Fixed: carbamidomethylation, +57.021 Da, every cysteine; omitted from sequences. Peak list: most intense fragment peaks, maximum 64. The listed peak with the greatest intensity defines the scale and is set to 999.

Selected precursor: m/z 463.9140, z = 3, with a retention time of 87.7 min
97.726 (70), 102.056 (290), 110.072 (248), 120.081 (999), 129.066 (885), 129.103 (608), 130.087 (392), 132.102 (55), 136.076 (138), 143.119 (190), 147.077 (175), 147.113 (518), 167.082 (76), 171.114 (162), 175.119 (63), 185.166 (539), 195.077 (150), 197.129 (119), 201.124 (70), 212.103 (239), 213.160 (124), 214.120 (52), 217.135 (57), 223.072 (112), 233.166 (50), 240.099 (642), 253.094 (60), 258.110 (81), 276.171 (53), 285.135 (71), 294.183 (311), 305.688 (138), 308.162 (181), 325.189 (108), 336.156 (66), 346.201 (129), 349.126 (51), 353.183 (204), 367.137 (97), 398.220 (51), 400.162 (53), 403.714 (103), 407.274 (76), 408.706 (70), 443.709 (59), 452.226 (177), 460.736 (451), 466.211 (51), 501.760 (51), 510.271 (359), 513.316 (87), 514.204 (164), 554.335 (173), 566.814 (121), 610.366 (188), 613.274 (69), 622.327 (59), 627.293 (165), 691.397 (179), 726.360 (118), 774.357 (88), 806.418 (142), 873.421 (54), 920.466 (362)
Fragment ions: 102.06 [a1], 110.07 [imm(H)], 120.08 [imm(F)], 129.10 [y1-H2O], 130.09 [y1-NH3], 147.11 [y1], 185.17 [internal LV-CO], 213.16 [internal LV], 214.12 [internal VN], 240.10 [b2-H2O], 253.09 [internal DH], 258.11 [b2], 276.17 [y2-H2O], 285.14 [internal HF], 294.18 [y2], 346.20 [y5²⁺], 353.18 [b3-H2O], 367.14 [internal NDH], 398.22 [internal HFL], 400.16 [internal DHF], 403.71 [y6²⁺], 452.23 [y7-NH3²⁺], 460.74 [y7²⁺], 501.76 [y8-NH3²⁺], 510.27 [y8²⁺], 514.20 [internal NDHF], 554.34 [y4], 566.81 [y9²⁺], 622.33 [y10-NH3²⁺], 691.40 [y5], 806.42 [y6], 920.47 [y7]
Putative peptide: EQLVNDHFLFK
Confidence in the match: 99%
Also possible: none close
Mods: none
Theoretical neutral mass: 1388.7089 Da
Error: +8.1 ppm
Matched intensity: 65%
Residues the ladder does not order: E1-Q2, F8-L9

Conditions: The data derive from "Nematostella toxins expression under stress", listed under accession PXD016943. The sample under study is from Nematostella vectensis. Sample conditions: material: whole polyps (3 females pooled); strain: North Carolina population; treatment: control (20 °C, normal conditions). Proteins were digested with trypsin. Instrument: Q Exactive (fragmentation by HCD).